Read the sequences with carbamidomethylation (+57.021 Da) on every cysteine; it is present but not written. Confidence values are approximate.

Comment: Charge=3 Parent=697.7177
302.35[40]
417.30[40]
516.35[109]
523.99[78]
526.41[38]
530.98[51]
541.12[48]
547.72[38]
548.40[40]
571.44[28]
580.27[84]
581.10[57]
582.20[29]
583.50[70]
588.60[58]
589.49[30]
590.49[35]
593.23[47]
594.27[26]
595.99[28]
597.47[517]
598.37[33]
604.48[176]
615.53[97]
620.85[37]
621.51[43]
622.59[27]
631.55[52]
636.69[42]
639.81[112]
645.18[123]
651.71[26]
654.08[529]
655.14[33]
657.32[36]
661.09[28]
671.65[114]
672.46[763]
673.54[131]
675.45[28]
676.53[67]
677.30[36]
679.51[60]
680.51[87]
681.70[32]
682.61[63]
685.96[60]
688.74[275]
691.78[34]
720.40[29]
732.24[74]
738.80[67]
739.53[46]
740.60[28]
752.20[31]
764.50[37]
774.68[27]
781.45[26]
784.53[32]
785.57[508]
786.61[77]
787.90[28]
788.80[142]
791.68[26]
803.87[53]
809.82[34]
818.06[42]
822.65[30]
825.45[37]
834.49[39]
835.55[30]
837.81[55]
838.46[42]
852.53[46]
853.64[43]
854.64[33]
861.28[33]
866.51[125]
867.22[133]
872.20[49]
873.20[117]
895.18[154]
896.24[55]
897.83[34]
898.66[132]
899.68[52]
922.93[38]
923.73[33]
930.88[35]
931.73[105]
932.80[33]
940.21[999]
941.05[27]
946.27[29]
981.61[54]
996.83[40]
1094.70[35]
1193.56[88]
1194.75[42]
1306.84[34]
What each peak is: 302.35 (y2) | 417.30 (y3) | 516.35 (y4) | 571.44 (y10++) | 597.47 (b10++) | 615.53 (y5) | 645.18 (b11-H2O++) | 654.08 (b11++) | 672.46 (y6) | 673.54 (y6 isotope) | 675.45 (b6-H2O) | 785.57 (y7) | 786.61 (y7 isotope) | 788.80 (b14++) | 818.06 (y14++) | 866.51 (y15++) | 898.66 (y8) | 899.68 (y8 isotope) | 940.21 (y16++) | 1193.56 (b10) | 1194.75 (b10 isotope) | 1306.84 (b11)
Match: VIFPHVEQNELLGVVDFK[Label:13C(6)15N(2)]
Conf.: 0.99
Formula: C92[13C]6H151N21[15N]2O27
Calculated mass: 2090.1292 Da
Precursor error: +1.0 ppm
Explained intensity: 53%
Protein: Ribonuclease 3 (rnc, A6QGD3)
Protein positions: 157-174
Taxon: Staphylococcus aureus
Neutral mass: 2090.131 Da
Order taken from the database: V1-I2, H5-Q8, N9-E10, F17-K18

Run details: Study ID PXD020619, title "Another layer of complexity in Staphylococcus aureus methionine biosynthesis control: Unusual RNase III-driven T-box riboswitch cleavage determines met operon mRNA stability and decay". In terms of species, the sample is from Staphylococcus aureus subsp. aureus str. Newman. Digestion enzyme: trypsin. The data were collected using CID fragmentation. Fragment tolerance: 0.5 m/z.